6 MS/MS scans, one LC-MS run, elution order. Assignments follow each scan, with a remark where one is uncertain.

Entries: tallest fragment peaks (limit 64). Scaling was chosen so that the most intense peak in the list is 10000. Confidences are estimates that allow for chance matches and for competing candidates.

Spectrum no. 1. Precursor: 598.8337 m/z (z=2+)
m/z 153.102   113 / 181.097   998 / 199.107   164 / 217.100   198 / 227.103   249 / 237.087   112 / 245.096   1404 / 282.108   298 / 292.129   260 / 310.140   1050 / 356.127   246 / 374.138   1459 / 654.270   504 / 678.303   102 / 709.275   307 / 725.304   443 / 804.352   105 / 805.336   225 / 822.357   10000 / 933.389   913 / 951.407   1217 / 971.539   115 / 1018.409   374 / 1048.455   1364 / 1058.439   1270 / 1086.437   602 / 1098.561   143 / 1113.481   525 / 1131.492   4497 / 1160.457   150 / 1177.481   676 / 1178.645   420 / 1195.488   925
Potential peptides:
1) QPVALHRNVY (prob. 60%)
Measured neutral mass: 1195.653 Da
Peak assignments: y8 971.539

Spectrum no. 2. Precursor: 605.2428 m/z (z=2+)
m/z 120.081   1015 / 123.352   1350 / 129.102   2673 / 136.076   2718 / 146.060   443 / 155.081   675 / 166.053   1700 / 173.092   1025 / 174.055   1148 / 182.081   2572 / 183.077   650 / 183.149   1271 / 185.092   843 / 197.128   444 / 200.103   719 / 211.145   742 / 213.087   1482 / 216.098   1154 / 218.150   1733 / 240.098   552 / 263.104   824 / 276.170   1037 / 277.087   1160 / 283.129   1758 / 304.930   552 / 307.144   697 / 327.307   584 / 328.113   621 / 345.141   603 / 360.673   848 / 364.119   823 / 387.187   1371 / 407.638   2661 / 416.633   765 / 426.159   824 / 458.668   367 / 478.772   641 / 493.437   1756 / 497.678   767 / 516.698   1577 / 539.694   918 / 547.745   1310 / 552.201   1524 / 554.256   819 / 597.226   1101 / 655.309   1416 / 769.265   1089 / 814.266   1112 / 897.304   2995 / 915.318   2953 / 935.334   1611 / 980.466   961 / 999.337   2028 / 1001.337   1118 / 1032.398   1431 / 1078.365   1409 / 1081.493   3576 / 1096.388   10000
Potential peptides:
1) LPDDSHM[Oxidation]DTY (prob. 90%)
PTMs: oxidation on M7
Precursor mass error: +4.5 ppm
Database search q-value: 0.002
Organism: Homo sapiens
Measured neutral mass: 1208.471 Da
Peak assignments: immonium Y 136.076 | y1 182.081 | a2 183.149 | b2 211.145 | y2 283.129 | internal PDD 328.113 | internal M[Oxidation]DT 364.119 | y9-H2O²⁺ 539.694 | internal PDDSH 552.201 | y8-CH4SO 935.334 | y8 999.337 | y9-CH4SO 1032.398 | y9 1096.388

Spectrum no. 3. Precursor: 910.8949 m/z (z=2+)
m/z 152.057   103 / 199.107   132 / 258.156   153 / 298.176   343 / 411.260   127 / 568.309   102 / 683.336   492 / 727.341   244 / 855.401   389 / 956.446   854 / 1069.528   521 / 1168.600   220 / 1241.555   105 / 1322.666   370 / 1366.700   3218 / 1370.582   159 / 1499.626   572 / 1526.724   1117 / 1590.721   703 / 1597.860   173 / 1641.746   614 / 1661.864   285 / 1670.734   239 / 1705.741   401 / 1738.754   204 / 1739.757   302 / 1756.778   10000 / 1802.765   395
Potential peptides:
1) DDNTYSRELFEEM[Oxidation]R (prob. 90%)
PTMs: oxidation on M13
Precursor mass error: +3.8 ppm
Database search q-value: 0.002
Organism: Homo sapiens
Measured neutral mass: 1819.775 Da
Peak assignments: y2-CH4SO 258.156 | b11 1370.582 | b12 1499.626 | y12-CH4SO 1526.724 | y12 1590.721 | y13-CH4SO 1641.746 | y13 1705.741

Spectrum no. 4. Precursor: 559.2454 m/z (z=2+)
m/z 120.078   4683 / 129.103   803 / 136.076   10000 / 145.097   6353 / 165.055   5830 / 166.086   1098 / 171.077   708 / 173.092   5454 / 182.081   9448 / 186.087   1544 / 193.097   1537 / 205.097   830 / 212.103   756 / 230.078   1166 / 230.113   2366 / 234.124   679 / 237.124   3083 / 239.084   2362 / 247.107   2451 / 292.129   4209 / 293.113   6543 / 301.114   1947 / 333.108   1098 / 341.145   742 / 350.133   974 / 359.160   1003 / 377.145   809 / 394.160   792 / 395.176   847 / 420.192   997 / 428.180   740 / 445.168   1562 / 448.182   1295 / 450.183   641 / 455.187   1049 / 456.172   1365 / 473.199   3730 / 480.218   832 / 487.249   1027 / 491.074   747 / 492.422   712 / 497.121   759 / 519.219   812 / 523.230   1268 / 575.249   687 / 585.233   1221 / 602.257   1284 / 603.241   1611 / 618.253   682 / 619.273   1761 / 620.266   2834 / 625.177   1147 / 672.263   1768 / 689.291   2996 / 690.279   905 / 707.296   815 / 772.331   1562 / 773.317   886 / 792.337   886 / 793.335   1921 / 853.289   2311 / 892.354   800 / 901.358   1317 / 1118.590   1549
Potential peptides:
1) TAADNFSTQY (prob. 99%)
PTMs: none
Precursor mass error: +3.5 ppm
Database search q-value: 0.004
Organism: Homo sapiens
Measured neutral mass: 1116.476 Da
Peak assignments: immonium Y 136.076 | a2 145.097 | b2 173.092 | y1 182.081 | internal TQ-H2O 212.103 | internal DN 230.078 | internal TQ 230.113 | y2-H2O 292.129 | y2-NH3 293.113 | internal ADN 301.114 | b4-H2O 341.145 | b4 359.160 | internal DNF 377.145 | y3-NH3 394.160 | internal ADNF 448.182 | b5-H2O 455.187 | b5-NH3 456.172 | b5 473.199 | b6-H2O 602.257 | b6-NH3 603.241 | b6 620.266 | b7-H2O 689.291 | b7-NH3 690.279 | b7 707.296

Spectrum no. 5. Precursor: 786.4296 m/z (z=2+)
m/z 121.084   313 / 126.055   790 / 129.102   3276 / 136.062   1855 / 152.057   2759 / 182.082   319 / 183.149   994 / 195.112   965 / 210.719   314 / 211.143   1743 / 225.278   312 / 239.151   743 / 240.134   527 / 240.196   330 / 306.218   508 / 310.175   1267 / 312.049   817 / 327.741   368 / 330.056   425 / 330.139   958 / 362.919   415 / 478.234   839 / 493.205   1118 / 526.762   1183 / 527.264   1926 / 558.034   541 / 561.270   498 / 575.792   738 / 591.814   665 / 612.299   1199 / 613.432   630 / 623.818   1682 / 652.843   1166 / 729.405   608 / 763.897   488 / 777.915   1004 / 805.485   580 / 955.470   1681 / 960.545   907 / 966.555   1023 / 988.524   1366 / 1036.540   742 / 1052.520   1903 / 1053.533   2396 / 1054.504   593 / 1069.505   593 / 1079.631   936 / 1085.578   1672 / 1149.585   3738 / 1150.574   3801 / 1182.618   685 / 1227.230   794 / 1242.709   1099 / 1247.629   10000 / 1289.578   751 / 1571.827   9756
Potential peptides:
1) NSQYLKLLSSQKY (prob. 90%)
PTMs: none
Precursor mass error: +5.8 ppm
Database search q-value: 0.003
Organism: Homo sapiens
Measured neutral mass: 1570.845 Da
Peak assignments: y1 182.082 | y2 310.175 | b3 330.139 | b4 493.205 | y5 612.299 | y12²⁺ 729.405 | precursor-NH3²⁺ 777.915 | b8 960.545 | y8 966.555 | y9 1079.631 | y10 1242.709

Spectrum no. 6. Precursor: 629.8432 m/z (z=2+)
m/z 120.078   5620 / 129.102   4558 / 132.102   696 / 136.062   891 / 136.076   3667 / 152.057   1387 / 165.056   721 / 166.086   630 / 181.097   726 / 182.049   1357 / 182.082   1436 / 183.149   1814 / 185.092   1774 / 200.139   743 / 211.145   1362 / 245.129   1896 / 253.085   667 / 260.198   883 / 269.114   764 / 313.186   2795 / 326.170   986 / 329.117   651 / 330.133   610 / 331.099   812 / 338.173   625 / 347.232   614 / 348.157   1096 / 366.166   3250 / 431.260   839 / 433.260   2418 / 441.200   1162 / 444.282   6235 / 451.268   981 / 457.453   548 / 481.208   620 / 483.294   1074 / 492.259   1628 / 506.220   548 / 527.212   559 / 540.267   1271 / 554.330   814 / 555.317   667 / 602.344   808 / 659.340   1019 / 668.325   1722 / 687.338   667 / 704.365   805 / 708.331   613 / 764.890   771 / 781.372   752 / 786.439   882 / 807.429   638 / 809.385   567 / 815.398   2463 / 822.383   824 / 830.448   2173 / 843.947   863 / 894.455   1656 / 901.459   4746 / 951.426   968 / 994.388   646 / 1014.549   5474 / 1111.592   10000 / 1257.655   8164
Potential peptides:
1) FPLDDVQPSKL (prob. 99%)
PTMs: none
Precursor mass error: +9.0 ppm
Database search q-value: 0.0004
Organism: Homo sapiens
Measured neutral mass: 1257.672 Da
Peak assignments: y1 132.102 | b2 245.129 | y2 260.198 | internal PSK 313.186 | internal PLD 326.170 | internal DDV 330.133 | y3 347.232 | internal PLDD 441.200 | y4 444.282 | internal PLDDV 540.267 | y5-H2O 554.330 | y5-NH3 555.317 | a6 659.340 | internal PLDDVQ 668.325 | b6 687.338 | y7 786.439 | b7 815.398 | y8 901.459 | y9 1014.549

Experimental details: The sample was prepared from Homo sapiens. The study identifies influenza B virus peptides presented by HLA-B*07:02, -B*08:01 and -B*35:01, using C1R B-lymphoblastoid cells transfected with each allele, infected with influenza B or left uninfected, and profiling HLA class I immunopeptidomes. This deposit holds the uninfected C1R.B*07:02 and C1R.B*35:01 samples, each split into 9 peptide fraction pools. Conditions of this sample: strain: C1R.B*35:01; material: B-lymphoblastoid cells; genotype: transfected with HLA-B*35:01; treatment: uninfected; extract: HLA class I peptides immunopurified with W6/32 antibody; fraction: pool 2. No protease was added before measurement. Instrument = Q Exactive.